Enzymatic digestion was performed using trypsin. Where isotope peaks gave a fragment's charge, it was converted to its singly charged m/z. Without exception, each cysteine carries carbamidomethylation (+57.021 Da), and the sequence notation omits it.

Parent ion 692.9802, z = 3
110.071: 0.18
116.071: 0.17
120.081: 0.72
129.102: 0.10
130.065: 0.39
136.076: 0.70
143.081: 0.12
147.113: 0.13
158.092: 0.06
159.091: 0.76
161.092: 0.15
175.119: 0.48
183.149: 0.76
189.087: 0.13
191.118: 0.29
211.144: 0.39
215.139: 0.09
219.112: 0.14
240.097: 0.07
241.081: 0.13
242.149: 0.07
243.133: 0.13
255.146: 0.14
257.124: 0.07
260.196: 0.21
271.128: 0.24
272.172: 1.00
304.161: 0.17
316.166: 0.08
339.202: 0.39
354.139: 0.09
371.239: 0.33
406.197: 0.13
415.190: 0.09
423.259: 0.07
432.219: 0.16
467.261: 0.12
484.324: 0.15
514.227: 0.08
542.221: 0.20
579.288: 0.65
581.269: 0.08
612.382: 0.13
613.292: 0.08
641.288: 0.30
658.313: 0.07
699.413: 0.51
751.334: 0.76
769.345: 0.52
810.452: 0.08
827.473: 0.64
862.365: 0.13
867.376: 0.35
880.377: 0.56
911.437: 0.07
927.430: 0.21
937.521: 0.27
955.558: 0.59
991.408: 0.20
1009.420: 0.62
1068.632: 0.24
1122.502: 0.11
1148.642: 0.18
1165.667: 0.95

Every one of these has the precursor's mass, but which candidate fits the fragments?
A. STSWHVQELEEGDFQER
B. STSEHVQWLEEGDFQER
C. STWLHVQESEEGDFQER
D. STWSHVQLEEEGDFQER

B, which is STSEHVQWLEEGDFQER.

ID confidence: very high, 99%
Interpreted peaks: 175.119 is y1, 304.161 is y2, 432.219 is y3, 579.288 is y4, 751.334 is y6, 880.377 is y7, 1009.420 is y8, 1122.502 is y9, 189.087 is b2, 542.221 is b5, 641.288 is b6, 769.345 is b7, 158.092 is y1-NH3, 415.190 is y3-NH3, 862.365 is y7-H2O, 991.408 is y8-H2O, 161.092 is a2, 514.227 is a5, 613.292 is a6, 354.139 is int SEH, 110.071 is immonium H, 120.081 is immonium F, 159.091 is immonium W